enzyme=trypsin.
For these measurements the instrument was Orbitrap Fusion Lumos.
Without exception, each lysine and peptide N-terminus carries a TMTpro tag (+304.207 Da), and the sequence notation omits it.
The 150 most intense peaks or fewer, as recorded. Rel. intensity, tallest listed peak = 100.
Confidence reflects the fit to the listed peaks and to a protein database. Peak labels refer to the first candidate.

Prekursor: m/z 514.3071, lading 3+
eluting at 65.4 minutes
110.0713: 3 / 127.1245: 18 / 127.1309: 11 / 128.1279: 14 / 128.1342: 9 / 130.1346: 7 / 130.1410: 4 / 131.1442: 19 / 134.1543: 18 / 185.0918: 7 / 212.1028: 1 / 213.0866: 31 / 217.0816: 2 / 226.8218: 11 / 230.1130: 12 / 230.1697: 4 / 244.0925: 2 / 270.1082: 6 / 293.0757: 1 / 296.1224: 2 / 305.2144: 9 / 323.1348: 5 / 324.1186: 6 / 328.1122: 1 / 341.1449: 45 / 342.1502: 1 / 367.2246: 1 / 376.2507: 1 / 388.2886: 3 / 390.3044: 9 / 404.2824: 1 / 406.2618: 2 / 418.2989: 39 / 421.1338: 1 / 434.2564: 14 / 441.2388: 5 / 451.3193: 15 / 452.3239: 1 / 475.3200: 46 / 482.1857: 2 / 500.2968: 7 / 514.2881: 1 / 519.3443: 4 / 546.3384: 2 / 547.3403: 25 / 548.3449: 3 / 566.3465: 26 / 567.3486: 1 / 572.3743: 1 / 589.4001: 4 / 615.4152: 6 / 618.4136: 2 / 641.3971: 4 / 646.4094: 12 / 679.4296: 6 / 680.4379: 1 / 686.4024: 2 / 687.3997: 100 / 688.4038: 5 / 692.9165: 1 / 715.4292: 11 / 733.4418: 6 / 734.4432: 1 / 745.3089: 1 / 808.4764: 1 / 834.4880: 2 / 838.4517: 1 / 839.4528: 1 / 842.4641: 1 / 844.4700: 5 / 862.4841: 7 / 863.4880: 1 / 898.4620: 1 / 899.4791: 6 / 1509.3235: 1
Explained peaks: 451.3193 y1, 566.3465 y2, 679.4296 y3, 808.4764 y4, 434.2564 b1, 547.3403 b2, 646.4094 b3, 733.4418 b4, 862.4841 b5, 715.4292 b4-H2O, 844.4700 b5-H2O, 406.2618 a1, 519.3443 a2, 618.4136 a3, 834.4880 a5, 305.2144 intact tag, 127.1245 reporter, 127.1309 reporter, 128.1279 reporter, 128.1342 reporter, 130.1346 reporter, 130.1410 reporter, 131.1442 reporter, 134.1543 reporter, 452.3239 y1 iso1, 548.3449 b2 iso1, 567.3486 y2 iso1, 680.4379 y3 iso1, 734.4432 b4 iso1, 863.4880 b5 iso1
Peptide call: EIVSELDK, confident
Elemental formula: C56[13C]14H119N11[15N]4O22 | Monoisotopic mass: 1539.9005 Da | Precursor error: -0.7 ppm | Observed mass: 1539.899 Da | Order not fixed by the main ion series: none